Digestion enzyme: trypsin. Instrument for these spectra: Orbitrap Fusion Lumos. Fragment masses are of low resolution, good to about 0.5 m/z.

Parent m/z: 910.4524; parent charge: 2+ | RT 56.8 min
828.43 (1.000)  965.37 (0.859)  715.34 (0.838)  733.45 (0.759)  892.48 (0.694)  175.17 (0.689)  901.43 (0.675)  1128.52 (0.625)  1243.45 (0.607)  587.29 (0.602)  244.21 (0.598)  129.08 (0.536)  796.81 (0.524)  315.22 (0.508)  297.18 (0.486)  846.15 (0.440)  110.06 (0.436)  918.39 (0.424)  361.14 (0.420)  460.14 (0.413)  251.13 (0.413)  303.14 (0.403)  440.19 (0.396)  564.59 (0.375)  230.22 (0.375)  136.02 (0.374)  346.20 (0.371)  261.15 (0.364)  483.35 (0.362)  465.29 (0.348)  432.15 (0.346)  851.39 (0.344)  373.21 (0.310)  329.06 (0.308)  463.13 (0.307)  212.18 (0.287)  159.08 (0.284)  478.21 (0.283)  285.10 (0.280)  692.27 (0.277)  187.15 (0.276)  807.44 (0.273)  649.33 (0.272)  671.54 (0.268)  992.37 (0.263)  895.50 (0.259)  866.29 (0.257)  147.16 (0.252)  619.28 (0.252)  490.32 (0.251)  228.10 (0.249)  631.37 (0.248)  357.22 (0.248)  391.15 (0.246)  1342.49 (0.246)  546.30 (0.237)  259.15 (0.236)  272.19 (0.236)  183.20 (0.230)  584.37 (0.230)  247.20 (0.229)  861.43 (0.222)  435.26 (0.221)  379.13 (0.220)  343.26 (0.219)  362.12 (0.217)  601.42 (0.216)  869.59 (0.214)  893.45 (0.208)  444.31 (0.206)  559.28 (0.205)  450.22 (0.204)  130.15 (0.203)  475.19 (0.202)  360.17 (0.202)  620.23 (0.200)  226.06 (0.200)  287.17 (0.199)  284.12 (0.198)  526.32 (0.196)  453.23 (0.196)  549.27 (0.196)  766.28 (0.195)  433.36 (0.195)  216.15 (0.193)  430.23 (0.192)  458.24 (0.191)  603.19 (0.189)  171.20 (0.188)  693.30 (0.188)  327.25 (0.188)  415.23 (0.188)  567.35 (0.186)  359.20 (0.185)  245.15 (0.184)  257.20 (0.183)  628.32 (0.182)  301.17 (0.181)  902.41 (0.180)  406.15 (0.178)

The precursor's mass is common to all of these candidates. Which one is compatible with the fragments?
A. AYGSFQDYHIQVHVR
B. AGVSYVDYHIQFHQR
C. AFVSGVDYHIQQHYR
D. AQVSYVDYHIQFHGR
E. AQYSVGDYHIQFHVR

AGVSYVDYHIQFHQR, choice B. The matched b and y ions number 4 for A, 21 for B, 3 for C, 2 for D and 5 for E.

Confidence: strong, 90%
Ions assigned:
110.06: H immonium
129.08: b2
136.02: Y immonium
175.17: y1
228.10: b3
285.10: y2-H2O
287.17: a4
297.18: b4-H2O
303.14: y2
315.22: b4
440.19: y3
450.22: a5
460.14: b5-H2O
478.21: b5
483.35: y7^2+
549.27: a6
559.28: b6-H2O
587.29: y4
692.27: b7
715.34: y5
796.81: y12^2+
828.43: y6
901.43: p-H2O^2+
965.37: y7
992.37: b9
1128.52: y8
1243.45: y9